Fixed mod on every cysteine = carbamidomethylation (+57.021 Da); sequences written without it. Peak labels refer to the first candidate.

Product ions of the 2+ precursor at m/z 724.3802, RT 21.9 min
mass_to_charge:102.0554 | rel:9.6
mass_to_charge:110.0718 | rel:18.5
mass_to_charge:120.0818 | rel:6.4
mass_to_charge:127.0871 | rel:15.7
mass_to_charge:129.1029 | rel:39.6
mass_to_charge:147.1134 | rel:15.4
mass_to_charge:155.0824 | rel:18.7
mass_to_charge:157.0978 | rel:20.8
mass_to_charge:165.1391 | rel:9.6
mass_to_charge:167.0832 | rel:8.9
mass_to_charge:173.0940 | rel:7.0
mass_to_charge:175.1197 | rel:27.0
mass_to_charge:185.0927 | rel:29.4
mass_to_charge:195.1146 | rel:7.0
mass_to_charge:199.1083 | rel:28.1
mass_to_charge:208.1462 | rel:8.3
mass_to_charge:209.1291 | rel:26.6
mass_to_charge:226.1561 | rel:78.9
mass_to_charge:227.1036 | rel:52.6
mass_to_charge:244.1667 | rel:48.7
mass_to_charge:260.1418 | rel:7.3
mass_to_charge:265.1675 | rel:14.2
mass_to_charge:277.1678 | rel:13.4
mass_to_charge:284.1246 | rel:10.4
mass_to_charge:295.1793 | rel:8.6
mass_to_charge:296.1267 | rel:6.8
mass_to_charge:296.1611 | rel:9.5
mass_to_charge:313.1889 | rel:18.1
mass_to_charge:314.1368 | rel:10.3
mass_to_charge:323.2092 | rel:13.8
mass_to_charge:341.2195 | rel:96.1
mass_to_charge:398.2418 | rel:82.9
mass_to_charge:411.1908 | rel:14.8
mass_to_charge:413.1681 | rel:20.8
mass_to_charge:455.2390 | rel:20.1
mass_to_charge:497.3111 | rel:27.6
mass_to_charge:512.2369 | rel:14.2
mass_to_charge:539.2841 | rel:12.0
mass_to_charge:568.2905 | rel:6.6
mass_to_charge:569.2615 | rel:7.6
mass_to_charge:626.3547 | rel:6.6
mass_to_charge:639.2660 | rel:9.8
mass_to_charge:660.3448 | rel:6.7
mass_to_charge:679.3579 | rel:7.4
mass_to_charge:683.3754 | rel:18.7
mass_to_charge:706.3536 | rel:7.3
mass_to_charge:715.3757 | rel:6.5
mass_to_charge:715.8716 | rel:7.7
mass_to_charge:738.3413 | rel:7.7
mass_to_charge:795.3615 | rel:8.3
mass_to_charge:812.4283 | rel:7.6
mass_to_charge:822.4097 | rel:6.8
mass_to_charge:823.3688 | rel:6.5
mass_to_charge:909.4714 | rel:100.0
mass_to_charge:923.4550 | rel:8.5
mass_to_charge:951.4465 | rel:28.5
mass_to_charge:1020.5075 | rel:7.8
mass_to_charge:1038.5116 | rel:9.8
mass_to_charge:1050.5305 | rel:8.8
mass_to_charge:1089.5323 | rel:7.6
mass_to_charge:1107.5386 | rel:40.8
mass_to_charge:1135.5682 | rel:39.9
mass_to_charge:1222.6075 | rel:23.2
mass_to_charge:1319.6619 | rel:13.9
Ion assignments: 102.06 immonium E; 127.09 int. GP-CO; 129.10 y1-H2O+; 147.11 y1+; 155.08 int. GP; 157.10 int. VG; 167.08 int. PS-H2O; 185.09 int. PS; 195.11 int. PP; 199.11 int. PE-CO; 208.15 b2-H2O+; 209.13 b2-NH3+; 226.16 b2+; 227.10 int. PE; 244.17 y2+; 284.12 int. PEG; 295.18 b3-H2O+; 296.13 int. SPE-H2O; 296.16 b3-NH3+; 313.19 b3+; 314.14 int. SPE; 323.21 y3-H2O+; 341.22 y3+; 398.24 y4+; 411.19 int. PSPE; 413.17 int. EPEG; 455.24 y9++; 497.31 y5+; 512.24 int. PEGEV; 539.28 b5+; 568.29 y11++; 569.26 int. PEGEVG; 626.35 y6+; 639.27 int. PEPEGE; 683.38 y7+; 715.38 prec-H2O++; 715.87 prec-NH3++; 822.41 b8+; 909.47 y9+; 923.46 a9+; 951.45 b9+; 1020.51 y10-H2O+; 1038.51 y10+; 1089.53 b11-H2O+; 1107.54 b11+; 1135.57 y11+; 1222.61 y12+; 1319.66 y13+
Peptide matches: {"KPSPEPEGEVGPPK": "99%"}
Calculated monoisotopic mass: 1446.7355 Da; Mass error: +7.2 ppm; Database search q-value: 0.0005; From protein: Interferon regulatory factor 2-binding protein 2 (IRF2BP2, Q7Z5L9); Stretches of unproven order: P6-E7

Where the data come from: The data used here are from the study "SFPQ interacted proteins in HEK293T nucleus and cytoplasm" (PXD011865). Derived from Homo sapiens. Sample details: strain: HEK293T; material: cytoplasmic fraction; extract: anti-SFPQ immunoprecipitation. Enzyme: trypsin. Precursors were fragmented using HCD; instrument: LTQ Orbitrap Elite.